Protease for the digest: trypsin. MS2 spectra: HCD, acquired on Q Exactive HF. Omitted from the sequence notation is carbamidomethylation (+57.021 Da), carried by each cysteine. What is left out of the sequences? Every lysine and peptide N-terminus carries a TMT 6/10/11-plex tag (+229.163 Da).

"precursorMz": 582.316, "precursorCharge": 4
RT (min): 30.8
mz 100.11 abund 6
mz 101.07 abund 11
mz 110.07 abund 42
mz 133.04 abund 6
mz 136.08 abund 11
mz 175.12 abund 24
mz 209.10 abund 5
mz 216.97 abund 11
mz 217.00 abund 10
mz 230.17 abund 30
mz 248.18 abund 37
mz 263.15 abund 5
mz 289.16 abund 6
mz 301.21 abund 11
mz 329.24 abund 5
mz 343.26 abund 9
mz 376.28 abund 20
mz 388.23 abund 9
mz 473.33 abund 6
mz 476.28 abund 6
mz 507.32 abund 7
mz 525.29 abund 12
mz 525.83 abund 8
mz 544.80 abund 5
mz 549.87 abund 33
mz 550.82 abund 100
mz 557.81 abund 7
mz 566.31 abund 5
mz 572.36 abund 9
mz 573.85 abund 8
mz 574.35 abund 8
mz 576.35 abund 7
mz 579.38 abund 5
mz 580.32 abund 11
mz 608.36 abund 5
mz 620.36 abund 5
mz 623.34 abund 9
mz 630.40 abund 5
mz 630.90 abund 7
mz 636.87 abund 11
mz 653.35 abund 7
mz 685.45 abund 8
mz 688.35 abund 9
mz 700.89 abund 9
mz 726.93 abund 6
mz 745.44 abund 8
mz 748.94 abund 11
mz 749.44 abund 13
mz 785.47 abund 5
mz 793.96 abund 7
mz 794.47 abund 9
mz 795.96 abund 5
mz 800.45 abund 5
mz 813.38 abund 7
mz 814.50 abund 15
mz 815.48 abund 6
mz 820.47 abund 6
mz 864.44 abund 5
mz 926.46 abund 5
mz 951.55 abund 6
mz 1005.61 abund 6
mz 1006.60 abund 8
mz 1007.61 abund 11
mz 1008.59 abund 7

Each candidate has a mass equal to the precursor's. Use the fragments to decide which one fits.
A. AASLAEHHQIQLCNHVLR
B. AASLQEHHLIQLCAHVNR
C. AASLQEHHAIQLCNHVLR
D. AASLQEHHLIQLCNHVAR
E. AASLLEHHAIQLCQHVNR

E

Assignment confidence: confident
Fragment annotation:
m/z 101.07: immonium Q
m/z 110.07: immonium H
m/z 133.04: immonium C(cam)
m/z 175.12: y1
m/z 230.17: whole tag
m/z 263.15: y4++
m/z 289.16: y2
m/z 301.21: b1
m/z 388.23: y3
m/z 476.28: b7++
m/z 525.29: y4
m/z 544.80: b8++
m/z 572.36: b4
m/z 580.32: b9++
m/z 623.34: y15+++
m/z 636.87: b10++
m/z 653.35: y5
m/z 685.45: b5
m/z 688.35: y11++
m/z 700.89: b11++
m/z 813.38: y6
m/z 814.50: b6
m/z 926.46: y7
m/z 951.55: b7